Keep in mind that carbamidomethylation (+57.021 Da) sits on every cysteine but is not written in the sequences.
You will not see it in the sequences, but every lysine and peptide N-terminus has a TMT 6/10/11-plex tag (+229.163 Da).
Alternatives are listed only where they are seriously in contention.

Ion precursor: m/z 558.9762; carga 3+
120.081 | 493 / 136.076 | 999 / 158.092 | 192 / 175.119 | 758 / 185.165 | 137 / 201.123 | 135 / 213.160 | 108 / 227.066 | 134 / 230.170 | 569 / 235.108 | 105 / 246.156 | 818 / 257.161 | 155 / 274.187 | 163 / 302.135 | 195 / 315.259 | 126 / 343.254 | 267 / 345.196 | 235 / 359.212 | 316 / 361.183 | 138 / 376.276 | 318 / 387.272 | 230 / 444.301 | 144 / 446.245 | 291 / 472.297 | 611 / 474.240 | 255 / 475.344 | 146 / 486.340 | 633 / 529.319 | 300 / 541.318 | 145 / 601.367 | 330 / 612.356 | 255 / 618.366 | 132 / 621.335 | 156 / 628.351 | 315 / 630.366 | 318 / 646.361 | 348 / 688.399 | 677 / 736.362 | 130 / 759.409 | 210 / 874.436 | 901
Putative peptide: LEGTEDLSDVLVR
Confidence: 0.99
Calculated mass: 1673.9039 Da; Explained intensity: 58%; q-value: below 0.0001; From protein: Condensin complex subunit 2 (NCAPH, Q15003); Location: 726-738; Protein's organism: Homo sapiens; Order not shown by the fragments: none
What each peak is:
ion	m/z
b6	874.436
y1	175.119
y6	688.399
y4	486.340
b2	472.297
cleaved tag	230.170
y5	601.367
b4	630.366
b3	529.319
b1	343.254
b4-H2O	612.356
y3	387.272
b5	759.409
int SDV	302.135
y1-NH3	158.092
y2	274.187
y2-NH3	257.161
a2	444.301
int VL-CO	185.165
int LS	201.123
a1	315.259
int VL	213.160
Probably co-isolated: ELSSYEDFLDAR, 3+, precursor 558.61. Ions: y2 246.156, y3 361.183, y5 621.335, b4 646.361, y6 736.362

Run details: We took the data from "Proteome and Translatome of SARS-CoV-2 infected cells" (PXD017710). The sample comes from Homo sapiens. Conditions of this sample: run type: fraction series; material: cells; fraction: 2. The peptides result from digestion with trypsin. Data were collected with HCD fragmentation on Q Exactive HF.